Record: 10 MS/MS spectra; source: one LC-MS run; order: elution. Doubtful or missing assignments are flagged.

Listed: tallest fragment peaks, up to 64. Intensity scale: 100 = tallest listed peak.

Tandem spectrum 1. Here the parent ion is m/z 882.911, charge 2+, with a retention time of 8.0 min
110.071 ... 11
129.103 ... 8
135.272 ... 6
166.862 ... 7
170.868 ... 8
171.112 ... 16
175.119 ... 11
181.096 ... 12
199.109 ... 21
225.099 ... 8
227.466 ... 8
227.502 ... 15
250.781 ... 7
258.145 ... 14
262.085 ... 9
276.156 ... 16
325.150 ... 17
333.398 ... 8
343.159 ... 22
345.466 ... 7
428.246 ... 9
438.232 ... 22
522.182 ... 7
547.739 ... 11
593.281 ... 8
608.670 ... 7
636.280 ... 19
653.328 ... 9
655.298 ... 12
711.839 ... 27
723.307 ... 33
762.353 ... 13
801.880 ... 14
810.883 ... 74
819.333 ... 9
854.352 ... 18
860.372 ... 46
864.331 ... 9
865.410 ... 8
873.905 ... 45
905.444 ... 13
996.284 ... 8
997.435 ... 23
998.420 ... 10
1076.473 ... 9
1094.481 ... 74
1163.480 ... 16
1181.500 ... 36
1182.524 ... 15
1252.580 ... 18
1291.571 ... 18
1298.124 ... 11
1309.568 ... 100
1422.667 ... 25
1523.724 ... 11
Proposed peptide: GSPTLGASPHHSSSGEEK (confident, 99%)
Backbone bonds with an ion: 12 of 17 | From protein: Rab11 family-interacting protein 5 (RAB11FIP5, E1BNE5) | Protein's organism: Bos taurus | Measured neutral mass: 1763.807 Da
What each peak is:
110.07 → imm. H
129.10 → y(1)-H2O
171.11 → int LG
181.10 → int PT-H2O
199.11 → int PT
225.10 → int HS
258.15 → y(2)-H2O
276.16 → y(2)
325.15 → b(4)-H2O
343.16 → b(4)
438.23 → b(5)-H2O
547.74 → y(10)^2+
636.28 → y(6)
653.33 → b(8)-H2O
655.30 → y(13)^2+
711.84 → y(14)^2+
723.31 → y(7)
762.35 → y(15)^2+
801.88 → y(16)-H2O^2+
810.88 → y(16)^2+
860.37 → y(8)
873.91 → precursor-H2O^2+
905.44 → b(10)
997.44 → y(9)
1076.47 → y(10)-H2O
1094.48 → y(10)
1181.50 → y(11)
1252.58 → y(12)
1291.57 → y(13)-H2O
1309.57 → y(13)
1422.67 → y(14)
1523.72 → y(15)

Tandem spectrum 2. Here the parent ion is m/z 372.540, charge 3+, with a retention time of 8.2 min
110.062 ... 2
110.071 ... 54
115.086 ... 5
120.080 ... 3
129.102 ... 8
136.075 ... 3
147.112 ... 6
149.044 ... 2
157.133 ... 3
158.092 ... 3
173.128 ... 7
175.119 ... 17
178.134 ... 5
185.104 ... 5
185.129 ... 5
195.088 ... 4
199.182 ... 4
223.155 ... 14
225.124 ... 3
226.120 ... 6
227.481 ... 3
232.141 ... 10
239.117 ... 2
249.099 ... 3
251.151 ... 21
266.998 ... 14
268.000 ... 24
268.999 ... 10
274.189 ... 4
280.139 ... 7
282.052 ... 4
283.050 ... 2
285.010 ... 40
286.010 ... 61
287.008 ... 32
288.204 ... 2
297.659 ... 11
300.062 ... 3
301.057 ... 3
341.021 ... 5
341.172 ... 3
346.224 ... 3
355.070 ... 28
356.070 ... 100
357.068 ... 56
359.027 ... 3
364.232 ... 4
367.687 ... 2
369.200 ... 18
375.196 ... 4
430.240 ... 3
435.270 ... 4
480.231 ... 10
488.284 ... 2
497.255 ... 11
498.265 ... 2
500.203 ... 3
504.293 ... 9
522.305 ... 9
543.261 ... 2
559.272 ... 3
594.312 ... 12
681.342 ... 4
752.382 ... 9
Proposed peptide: HLLASPQHGR (confident, 99%)
Backbone bonds with an ion: 8 of 9 | From protein: NBAS subunit of NRZ tethering complex (NBAS, A0A3Q1MF39) | Protein's organism: Bos taurus | Measured neutral mass: 1114.598 Da
What each peak is:
110.07 → imm. H
158.09 → y(1)-NH3
175.12 → y(1)
185.10 → y(3)^2+
223.16 → a(2)
232.14 → y(2)
251.15 → b(2)
297.66 → y(5)^2+
341.17 → y(6)^2+
346.22 → b(3)-H2O
364.23 → b(3)
367.69 → y(7)-H2O^2+
369.20 → y(3)
435.27 → b(4)
480.23 → y(4)-NH3
497.26 → y(4)
504.29 → b(5)-H2O
522.31 → b(5)
594.31 → y(5)
681.34 → y(6)
752.38 → y(7)

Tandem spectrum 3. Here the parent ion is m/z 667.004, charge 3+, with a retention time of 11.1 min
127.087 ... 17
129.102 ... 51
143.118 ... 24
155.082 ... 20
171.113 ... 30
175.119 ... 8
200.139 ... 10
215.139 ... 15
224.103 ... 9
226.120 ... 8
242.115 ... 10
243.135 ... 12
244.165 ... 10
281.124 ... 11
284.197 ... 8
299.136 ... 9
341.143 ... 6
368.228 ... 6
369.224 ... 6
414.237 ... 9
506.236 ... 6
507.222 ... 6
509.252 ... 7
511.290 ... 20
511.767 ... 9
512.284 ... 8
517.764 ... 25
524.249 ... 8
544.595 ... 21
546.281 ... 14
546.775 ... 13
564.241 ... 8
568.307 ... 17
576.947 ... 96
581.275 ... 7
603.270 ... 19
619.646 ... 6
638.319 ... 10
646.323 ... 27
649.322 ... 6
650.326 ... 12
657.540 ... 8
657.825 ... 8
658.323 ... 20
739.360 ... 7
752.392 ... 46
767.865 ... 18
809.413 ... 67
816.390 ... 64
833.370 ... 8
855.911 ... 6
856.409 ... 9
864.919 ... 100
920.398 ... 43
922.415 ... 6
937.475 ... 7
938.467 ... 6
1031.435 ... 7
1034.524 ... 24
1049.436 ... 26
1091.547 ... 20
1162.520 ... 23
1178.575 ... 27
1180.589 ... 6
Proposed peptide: AAKPPGGEPGDRPEEAAPPR (fairly confident, 90%)
Backbone bonds with an ion: 9 of 19 | From protein: Jupiter microtubule associated homolog 2 (JPT2, A0A3Q1N1K0) | Protein's organism: Bos taurus | Measured neutral mass: 1997.990 Da
What each peak is:
127.09 → b(3)-H2O^2+
175.12 → y(1)
341.14 → int PGGE
368.23 → b(4)
369.22 → y(3)
511.77 → y(9)^2+
576.95 → y(17)^3+
619.65 → y(18)^3+
646.32 → y(12)^2+
739.36 → y(14)^2+
767.87 → y(15)^2+
816.39 → y(16)^2+
855.91 → b(18)-NH3^2+
856.41 → y(17)-NH3^2+
864.92 → y(17)^2+
Probable co-eluting peptide: AVLESDEEQGQK/2 at m/z 666.82, with b(2) 171.11, b(3) 284.20, y(8) 920.40, y(9) 1049.44, y(10) 1162.52

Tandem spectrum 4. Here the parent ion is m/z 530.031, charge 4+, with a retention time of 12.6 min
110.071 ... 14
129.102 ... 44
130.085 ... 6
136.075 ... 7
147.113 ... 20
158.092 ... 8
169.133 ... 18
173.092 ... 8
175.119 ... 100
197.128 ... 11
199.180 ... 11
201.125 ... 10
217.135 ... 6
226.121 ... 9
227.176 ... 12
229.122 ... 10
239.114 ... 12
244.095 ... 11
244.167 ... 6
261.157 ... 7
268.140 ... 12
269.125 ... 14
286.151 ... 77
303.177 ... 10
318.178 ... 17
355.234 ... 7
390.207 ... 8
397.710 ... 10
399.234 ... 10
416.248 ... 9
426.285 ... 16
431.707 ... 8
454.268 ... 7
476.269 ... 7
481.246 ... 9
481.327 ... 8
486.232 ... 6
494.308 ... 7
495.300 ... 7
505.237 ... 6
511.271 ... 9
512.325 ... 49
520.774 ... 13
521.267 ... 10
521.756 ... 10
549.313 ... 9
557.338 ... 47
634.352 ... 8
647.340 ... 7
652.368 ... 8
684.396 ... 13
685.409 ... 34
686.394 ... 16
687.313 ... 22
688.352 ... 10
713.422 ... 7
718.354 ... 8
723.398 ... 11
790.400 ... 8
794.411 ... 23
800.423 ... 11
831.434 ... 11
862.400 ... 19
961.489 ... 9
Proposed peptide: KPEVPTAQQATATPSGHPTAK (fairly confident, 90%)
Backbone bonds with an ion: 6 of 20 | From protein: Treacle ribosome biosis factor 1 (TCOF1, E1BHU1) | Protein's organism: Bos taurus | Measured neutral mass: 2116.095 Da
What each peak is:
110.07 → imm. H
129.10 → y(1)-H2O
130.09 → y(1)-NH3
147.11 → y(1)
201.13 → y(2)-NH3
318.18 → b(6)-NH3^2+
397.71 → y(8)^2+
416.25 → y(4)
454.27 → b(4)
634.35 → b(6)-H2O
652.37 → b(6)
723.40 → b(7)
794.41 → y(8)

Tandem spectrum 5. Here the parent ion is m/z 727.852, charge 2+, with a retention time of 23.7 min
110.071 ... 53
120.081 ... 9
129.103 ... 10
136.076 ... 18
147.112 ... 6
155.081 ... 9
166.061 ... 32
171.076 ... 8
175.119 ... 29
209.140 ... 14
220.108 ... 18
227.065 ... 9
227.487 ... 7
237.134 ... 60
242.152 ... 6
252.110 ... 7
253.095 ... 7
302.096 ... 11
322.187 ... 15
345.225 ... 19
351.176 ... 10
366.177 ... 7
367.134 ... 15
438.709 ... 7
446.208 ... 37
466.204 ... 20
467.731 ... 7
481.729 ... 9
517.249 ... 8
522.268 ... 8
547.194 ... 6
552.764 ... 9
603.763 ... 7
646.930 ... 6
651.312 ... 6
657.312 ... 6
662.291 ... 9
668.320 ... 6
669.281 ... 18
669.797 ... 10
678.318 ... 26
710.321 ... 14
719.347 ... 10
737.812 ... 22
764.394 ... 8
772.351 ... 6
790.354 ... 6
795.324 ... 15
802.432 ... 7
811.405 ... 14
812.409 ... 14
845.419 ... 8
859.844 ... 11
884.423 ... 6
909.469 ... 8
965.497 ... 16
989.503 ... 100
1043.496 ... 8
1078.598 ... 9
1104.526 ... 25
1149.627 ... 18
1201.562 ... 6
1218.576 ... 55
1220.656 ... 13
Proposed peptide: VHNDPQLEAEFR (confident, 99%)
Backbone bonds with an ion: 9 of 11 | From protein: Periplakin (PPL, F1N2K8) | Protein's organism: Bos taurus | Measured neutral mass: 1453.689 Da
What each peak is:
110.07 → imm. H
120.08 → imm. F
175.12 → y(1)
209.14 → a(2)
237.13 → b(2)
252.11 → int HN
322.19 → y(2)
351.18 → b(3)
367.13 → int HND
466.20 → b(4)
522.27 → y(4)
552.76 → y(9)^2+
651.31 → y(5)
668.32 → int PQLEAE
669.80 → y(11)-NH3^2+
678.32 → y(11)^2+
719.35 → precursor-NH3^2+
764.39 → y(6)
989.50 → y(8)
1104.53 → y(9)
1201.56 → y(10)-NH3
1218.58 → y(10)

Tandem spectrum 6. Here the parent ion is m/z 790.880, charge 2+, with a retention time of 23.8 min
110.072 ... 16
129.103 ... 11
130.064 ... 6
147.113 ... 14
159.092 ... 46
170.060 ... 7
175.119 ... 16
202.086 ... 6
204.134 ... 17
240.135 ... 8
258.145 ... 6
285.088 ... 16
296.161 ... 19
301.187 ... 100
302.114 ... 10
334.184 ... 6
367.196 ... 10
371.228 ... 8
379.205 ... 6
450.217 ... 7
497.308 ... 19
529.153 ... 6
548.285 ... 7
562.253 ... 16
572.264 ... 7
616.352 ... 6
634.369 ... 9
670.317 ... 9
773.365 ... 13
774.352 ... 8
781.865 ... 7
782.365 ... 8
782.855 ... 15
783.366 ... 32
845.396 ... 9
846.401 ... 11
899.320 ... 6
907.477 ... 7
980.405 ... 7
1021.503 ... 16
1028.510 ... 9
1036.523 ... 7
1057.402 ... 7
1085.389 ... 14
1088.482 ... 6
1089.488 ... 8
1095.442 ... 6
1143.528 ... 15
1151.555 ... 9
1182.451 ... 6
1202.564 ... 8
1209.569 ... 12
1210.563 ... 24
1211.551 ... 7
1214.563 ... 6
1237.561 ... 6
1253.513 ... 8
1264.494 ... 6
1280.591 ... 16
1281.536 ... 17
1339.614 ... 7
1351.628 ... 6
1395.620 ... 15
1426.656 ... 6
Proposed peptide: [-17.0265]-QLAAADGGEHVVSSEK (fairly confident, 90%)
Backbone bonds with an ion: 6 of 15 | From protein: Treacle ribosome biosis factor 1 (TCOF1, E1BHU1) | Protein's organism: Bos taurus | Measured neutral mass: 1579.745 Da
What each peak is:
110.07 → imm. H
129.10 → y(1)-H2O
147.11 → y(1)
258.15 → y(2)-H2O
296.16 → b(3)
367.20 → b(4)
450.22 → y(4)
572.26 → y(11)^2+
670.32 → y(14)-NH3^2+
781.87 → precursor-H2O^2+
782.37 → precursor-NH3^2+
1028.51 → y(10)
1143.53 → y(11)
1214.56 → y(12)
1339.61 → y(14)-NH3

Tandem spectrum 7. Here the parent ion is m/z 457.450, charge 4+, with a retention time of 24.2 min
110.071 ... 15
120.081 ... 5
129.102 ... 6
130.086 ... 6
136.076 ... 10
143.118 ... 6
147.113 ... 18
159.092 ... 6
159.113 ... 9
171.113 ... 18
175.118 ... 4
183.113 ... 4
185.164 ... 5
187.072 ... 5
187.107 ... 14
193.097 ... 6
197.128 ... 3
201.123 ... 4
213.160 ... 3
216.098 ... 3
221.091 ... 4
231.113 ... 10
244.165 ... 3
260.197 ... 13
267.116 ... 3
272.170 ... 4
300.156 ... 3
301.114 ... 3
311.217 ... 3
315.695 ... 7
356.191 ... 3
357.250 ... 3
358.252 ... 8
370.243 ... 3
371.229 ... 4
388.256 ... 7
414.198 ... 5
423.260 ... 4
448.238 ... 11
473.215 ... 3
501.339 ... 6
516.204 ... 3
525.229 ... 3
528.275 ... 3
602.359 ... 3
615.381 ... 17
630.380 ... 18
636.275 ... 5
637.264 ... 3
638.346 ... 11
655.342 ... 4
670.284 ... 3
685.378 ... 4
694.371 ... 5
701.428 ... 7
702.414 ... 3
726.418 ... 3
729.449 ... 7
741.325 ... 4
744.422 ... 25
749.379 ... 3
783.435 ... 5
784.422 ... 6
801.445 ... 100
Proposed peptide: LGHSC[+57.0215]MWDVAGEDGHR (fairly confident, 90%)
Backbone bonds with an ion: 4 of 15 | From protein: Bcl-2/adenovirus E1B 19 kDa-interacting protein 2-like protein (BNIPL, Q17QP4) | Protein's organism: Bos taurus | Measured neutral mass: 1825.771 Da
What each peak is:
110.07 → imm. H
143.12 → a(2)
159.09 → imm. W
171.11 → b(2)
175.12 → y(1)
670.28 → y(6)
741.33 → y(7)
Probable co-eluting peptide: LGENLQLK/2 at m/z 457.77, with y(1) 147.11, y(2) 260.20, b(3) 300.16, y(3) 388.26, b(4) 414.20, y(4) 501.34, y(5) 615.38, b(6) 655.34, y(6) 744.42, y(7) 801.45

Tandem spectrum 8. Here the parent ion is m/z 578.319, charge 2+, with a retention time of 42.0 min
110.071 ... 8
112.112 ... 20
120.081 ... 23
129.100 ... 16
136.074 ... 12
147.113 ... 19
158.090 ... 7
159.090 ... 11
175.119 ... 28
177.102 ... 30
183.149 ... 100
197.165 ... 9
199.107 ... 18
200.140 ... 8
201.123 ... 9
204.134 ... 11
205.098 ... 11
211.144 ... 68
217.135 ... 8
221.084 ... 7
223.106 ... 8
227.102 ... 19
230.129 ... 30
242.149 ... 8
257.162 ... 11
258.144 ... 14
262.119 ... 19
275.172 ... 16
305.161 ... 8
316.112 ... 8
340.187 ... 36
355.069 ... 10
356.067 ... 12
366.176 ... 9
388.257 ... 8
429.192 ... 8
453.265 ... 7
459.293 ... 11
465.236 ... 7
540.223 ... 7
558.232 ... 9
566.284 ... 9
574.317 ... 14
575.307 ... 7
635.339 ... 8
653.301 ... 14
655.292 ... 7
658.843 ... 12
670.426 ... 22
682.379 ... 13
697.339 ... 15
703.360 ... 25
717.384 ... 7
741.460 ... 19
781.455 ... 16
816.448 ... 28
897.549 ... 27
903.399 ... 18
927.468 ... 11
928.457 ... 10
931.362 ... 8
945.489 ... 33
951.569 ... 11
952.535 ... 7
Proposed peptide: LPEIIQSEAR (tentative, 50%); alternatively LEPIIQSEAR (doubtful, 5%)
The peaks leave doubt about the order of one residue pair.
Measured neutral mass: 1154.623 Da
What each peak is under the best match:
158.09 → y(1)-NH3
175.12 → y(1)
183.15 → a(2)
211.14 → b(2)
340.19 → b(3)
453.27 → b(4)
703.36 → y(6)
781.46 → b(7)
816.45 → y(7)
927.47 → y(8)-H2O
928.46 → y(8)-NH3
945.49 → y(8)

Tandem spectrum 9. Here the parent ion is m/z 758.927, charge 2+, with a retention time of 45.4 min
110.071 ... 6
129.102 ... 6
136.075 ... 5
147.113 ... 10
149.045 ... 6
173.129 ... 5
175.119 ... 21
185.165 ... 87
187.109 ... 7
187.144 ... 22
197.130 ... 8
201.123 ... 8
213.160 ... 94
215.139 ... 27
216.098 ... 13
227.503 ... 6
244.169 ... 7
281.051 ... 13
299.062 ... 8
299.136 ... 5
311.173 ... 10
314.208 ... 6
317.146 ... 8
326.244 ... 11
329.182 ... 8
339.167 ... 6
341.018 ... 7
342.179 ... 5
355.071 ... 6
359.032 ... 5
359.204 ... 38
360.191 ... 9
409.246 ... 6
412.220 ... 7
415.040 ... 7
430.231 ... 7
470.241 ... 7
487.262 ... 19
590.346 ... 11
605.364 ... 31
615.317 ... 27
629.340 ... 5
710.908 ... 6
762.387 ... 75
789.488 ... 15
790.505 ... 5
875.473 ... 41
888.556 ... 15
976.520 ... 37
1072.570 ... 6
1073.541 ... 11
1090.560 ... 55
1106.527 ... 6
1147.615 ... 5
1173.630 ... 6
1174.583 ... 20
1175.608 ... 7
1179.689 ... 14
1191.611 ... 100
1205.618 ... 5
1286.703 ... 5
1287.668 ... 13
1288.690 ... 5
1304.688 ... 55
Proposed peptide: LVITNTLFQQPSR (confident, 99%)
Backbone bonds with an ion: 10 of 12 | From protein: Craniofacial development protein 2 (CFDP2, O02751) | Protein's organism: Bos taurus | Measured neutral mass: 1515.839 Da
What each peak is:
175.12 → y(1)
185.17 → a(2)
187.14 → int IT-CO
197.13 → int IT-H2O
213.16 → b(2)
215.14 → int IT
216.10 → int TN
299.14 → int TNT-H2O
311.17 → int ITN-H2O
314.21 → int VIT
317.15 → int TNT
326.24 → b(3)
329.18 → int ITN
342.18 → y(3)-NH3
359.20 → y(3)
430.23 → int ITNT
470.24 → y(4)-NH3
487.26 → y(4)
615.32 → y(5)
762.39 → y(6)
875.47 → y(7)
976.52 → y(8)
1073.54 → y(9)-NH3
1090.56 → y(9)
1174.58 → y(10)-NH3
1191.61 → y(10)
1287.67 → y(11)-NH3
1304.69 → y(11)

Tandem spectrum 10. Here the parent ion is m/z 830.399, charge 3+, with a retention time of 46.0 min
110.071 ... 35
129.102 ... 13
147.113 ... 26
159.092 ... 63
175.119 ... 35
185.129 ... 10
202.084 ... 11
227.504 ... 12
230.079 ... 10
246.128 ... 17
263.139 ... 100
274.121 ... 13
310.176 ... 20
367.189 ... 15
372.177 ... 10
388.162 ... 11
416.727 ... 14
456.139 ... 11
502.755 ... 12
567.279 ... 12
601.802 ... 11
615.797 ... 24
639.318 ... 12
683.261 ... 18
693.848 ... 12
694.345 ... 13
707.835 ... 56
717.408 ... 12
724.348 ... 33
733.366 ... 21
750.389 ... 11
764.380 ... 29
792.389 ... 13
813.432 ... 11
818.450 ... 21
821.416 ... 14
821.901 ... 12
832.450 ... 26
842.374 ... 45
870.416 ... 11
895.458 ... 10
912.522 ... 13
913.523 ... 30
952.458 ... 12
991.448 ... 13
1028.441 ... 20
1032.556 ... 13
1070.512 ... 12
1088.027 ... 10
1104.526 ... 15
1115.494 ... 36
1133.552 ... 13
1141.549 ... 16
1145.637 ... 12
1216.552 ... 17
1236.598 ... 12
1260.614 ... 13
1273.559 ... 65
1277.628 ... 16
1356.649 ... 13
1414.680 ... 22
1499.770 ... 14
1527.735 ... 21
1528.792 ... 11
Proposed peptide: DHRPQVVWDSQAAEHFFEYK (fairly confident, 90%)
Backbone bonds with an ion: 9 of 19 | From protein: Chitinase domain-containing protein 1 (CHID1, Q5EAB4) | Protein's organism: Bos taurus | Measured neutral mass: 2488.175 Da
What each peak is:
110.07 → imm. H
129.10 → y(1)-H2O
147.11 → y(1)
159.09 → imm. W
310.18 → y(2)
367.19 → b(6)^2+
416.73 → b(7)^2+
567.28 → b(9)^2+
733.37 → b(6)
832.45 → b(7)
870.42 → y(6)
952.46 → b(16)^2+
1070.51 → y(8)
1133.55 → b(9)
1141.55 → y(9)
1356.65 → y(11)

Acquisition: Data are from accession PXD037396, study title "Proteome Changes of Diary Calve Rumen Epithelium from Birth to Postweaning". Sample origin: Bos taurus. Conditions of this sample: strain: Holstein; material: rumen epithelium. Proteins were cut into peptides with trypsin. Instrument used: Q Exactive HF. Fragmentation used: HCD.